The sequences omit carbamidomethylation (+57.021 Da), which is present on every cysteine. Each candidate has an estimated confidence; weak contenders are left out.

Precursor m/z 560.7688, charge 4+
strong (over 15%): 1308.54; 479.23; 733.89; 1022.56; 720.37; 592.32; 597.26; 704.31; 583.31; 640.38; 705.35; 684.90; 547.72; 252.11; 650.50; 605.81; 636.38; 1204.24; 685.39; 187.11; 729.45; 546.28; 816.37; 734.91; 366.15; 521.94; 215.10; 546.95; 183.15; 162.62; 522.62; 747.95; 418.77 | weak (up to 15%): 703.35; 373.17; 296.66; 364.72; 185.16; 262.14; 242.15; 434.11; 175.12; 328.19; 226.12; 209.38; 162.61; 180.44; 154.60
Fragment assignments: y2 +DK 262.14 | y6 705.35 | y9²⁺ +CND 547.72 | y10²⁺ +V 597.26 | y11 +D 1308.54 | y12²⁺ +V 704.31 | b2 +NH 252.11 | b3 +N 366.15 | b4 +I 479.23 | b5 +L 592.32 | b5²⁺ 296.66 | b6 +Q 720.37 | y3-H2O 373.17 | y14-NH3²⁺ 816.37 | b6-NH3 703.35 | internal VD-CO 187.11 | internal VD 215.10 | internal LQ 242.15 | internal IVD 328.19
Sequences that fit: {"NHNILQIVDVCNDGEKEDK": "almost certain, 99%"}
PTMs: only the fixed ones
Chemical formula: C92H150N28O35S
Monoisotopic mass: 2239.0539 Da
Mass error: -3.5 ppm
Matched intensity: 52%
Backbone bonds with an ion: 11 of 18
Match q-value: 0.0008
Precursor neutral mass: 2239.046 Da
Stretches of unproven order: N1-H2, C11-D13, G14-E17, D18-K19

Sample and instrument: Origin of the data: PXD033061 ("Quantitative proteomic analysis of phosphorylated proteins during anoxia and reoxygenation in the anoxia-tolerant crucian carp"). The sample material stems from Carassius carassius. The sample: material: brain; extract: phosphopeptides (TiO2 enrichment). The enzyme used for digestion was trypsin. Acquisition instrument: Q Exactive.